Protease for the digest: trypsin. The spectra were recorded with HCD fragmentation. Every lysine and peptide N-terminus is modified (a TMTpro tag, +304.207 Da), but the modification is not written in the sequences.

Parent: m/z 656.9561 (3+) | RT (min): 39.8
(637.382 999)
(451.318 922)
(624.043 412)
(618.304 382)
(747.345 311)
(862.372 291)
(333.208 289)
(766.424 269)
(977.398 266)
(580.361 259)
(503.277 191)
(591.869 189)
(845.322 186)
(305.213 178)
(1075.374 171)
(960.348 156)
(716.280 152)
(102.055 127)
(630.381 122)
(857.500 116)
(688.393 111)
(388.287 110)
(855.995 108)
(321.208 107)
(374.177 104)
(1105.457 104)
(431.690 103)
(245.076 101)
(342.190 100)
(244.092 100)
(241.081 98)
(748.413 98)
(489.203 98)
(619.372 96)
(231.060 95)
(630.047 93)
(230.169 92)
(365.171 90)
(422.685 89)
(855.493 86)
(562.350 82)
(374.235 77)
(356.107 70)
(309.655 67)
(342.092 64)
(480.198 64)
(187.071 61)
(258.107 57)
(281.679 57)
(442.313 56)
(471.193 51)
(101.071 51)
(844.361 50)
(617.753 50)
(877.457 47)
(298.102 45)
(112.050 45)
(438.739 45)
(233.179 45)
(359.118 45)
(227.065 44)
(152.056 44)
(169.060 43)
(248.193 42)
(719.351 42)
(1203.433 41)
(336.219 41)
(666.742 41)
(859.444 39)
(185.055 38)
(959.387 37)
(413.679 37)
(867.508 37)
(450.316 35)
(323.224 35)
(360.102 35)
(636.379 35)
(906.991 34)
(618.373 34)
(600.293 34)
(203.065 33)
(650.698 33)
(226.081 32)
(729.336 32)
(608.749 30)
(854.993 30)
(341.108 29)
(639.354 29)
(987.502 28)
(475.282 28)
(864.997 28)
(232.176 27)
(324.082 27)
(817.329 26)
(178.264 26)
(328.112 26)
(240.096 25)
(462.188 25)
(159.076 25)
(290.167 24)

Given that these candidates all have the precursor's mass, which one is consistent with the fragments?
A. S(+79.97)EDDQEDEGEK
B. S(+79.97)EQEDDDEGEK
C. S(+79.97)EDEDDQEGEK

Answer C: S(+79.97)EDEDDQEGEK.

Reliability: 0.99
Peak annotations: 451.318 = y1; 580.361 = y2; 637.382 = y3; 766.424 = y4; 716.280 = b3; 845.322 = b4; 960.348 = b5; 1075.374 = b6; 1203.433 = b7; 562.350 = y2-18; 281.679 = y2-18^2; 619.372 = y3-18; 748.413 = y4-18; 877.457 = y5-17; 438.739 = y5-18^2; 503.277 = b2-98; 618.304 = b3-98; 747.345 = b4-98; 862.372 = b5-98; 977.398 = b6-98; 1105.457 = b7-98; 817.329 = a4; 159.076 = internal EG-28; 169.060 = internal EG-18; 187.071 = internal EG; 203.065 = internal DD-28; 227.065 = internal ED-18; 231.060 = internal DD; 240.096 = internal QE-18; 244.092 = internal DQ; 245.076 = internal ED; 258.107 = internal QE; 342.092 = internal DED-18; 359.118 = internal DDQ; 360.102 = internal DED; 101.071 = immonium Q; 102.055 = immonium E; 305.213 = intact tag